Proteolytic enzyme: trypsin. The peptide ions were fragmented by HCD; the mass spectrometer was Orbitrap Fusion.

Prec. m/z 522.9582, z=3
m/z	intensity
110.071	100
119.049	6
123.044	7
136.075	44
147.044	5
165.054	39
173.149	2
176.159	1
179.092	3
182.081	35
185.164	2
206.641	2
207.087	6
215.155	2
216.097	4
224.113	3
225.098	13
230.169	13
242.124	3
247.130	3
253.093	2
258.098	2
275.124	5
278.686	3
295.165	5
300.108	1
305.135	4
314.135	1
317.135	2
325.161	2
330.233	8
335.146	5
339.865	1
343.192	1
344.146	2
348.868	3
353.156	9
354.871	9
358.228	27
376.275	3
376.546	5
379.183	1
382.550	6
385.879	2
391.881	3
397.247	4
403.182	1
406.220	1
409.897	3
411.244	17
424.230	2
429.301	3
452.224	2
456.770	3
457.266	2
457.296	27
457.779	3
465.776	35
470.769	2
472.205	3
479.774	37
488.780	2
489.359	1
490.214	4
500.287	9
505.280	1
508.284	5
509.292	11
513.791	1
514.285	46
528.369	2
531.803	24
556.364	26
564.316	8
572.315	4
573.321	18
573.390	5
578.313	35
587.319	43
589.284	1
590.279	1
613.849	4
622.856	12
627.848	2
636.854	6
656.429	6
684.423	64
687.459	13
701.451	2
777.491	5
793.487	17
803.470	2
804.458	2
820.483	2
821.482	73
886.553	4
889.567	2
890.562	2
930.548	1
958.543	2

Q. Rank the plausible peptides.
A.
- (tmt)-QVVQHHSQVIY - 99%

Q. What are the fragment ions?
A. imm. H (110.071), imm. Y (136.075), y1 (182.081), int(HS-H2O) (207.087), int(SQ) (216.097), int(HS) (225.098), cleaved tag (230.169), int(HH-CO) (247.130), int(HH) (275.124), y2 (295.165), a1 (330.233), int(HSQ-H2O) (335.146), int(HSQ) (353.156), b1 (358.228), int(QHH) (403.182), b5++ (411.244), a2 (429.301), int(HSQV) (452.224), b2 (457.296), b6-H2O++ (470.769), b6++ (479.774), int(QHHS) (490.214), b7-H2O++ (514.285), a3 (528.369), b3 (556.364), b8-H2O++ (578.313), b8++ (587.319), b9-H2O++ (627.848), b9++ (636.854), a4 (656.429), b4 (684.423), a5 (793.487), b5-H2O (803.470), b5-NH3 (804.458), b5 (821.482), a6 (930.548), b6 (958.543)

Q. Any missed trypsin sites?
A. Zero.

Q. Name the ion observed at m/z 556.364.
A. mz=556.364; ion=b3; description=the first 3 residues (QVV), charge 1+

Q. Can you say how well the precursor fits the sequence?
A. The expected m/z is 522.9578, making the error +0.7 ppm.

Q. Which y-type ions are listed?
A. y1 and y2.